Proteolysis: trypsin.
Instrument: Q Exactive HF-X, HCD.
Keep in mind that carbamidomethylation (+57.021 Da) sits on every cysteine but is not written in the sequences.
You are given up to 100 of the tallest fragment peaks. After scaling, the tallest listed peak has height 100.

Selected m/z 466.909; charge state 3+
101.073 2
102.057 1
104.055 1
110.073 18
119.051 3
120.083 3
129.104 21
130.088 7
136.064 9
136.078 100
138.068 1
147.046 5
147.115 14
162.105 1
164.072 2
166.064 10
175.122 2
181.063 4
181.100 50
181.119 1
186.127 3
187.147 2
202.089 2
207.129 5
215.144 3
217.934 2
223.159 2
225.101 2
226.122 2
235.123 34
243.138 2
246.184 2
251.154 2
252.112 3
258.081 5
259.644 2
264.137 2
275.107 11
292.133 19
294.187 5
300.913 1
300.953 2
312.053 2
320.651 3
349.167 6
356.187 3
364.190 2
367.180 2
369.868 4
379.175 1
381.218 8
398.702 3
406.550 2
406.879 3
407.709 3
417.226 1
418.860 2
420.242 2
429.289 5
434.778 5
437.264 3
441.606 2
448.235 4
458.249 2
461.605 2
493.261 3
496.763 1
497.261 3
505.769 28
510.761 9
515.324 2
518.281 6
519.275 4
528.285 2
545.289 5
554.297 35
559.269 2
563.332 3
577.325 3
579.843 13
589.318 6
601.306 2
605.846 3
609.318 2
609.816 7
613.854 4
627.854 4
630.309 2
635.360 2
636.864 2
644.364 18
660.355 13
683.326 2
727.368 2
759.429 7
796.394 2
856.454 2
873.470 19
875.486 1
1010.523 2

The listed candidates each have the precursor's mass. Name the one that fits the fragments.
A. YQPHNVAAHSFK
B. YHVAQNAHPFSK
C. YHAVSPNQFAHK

Answer: A

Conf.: high
Fragment annotation: y1 = 147.115, y2 = 294.187, y3 = 381.218, y4 = 518.281, y4++ = 259.644, y5 = 589.318, y6 = 660.355, y7 = 759.429, y8 = 873.470, y9 = 1010.523, y9++ = 505.769, y10++ = 554.297, y10+++ = 369.868, b2 = 292.133, b5++ = 320.651, y1-H2O = 129.104, y1-NH3 = 130.088, y3-NH3 = 364.190, y9-H2O++ = 496.763, y9-NH3++ = 497.261, y10-H2O++ = 545.289, y11-H2O++ = 609.318, y11-NH3++ = 609.816, b2-NH3 = 275.107, a2 = 264.137, PH-CO internal = 207.129, HS internal = 225.101, QP internal = 226.122, PH internal = 235.123, HN internal = 252.112, PHN internal = 349.167, AAHS internal = 367.180, PHNV internal = 448.235, PHNVA internal = 519.275, imm(Q) = 101.073, imm(H) = 110.073, imm(F) = 120.083, imm(Y) = 136.078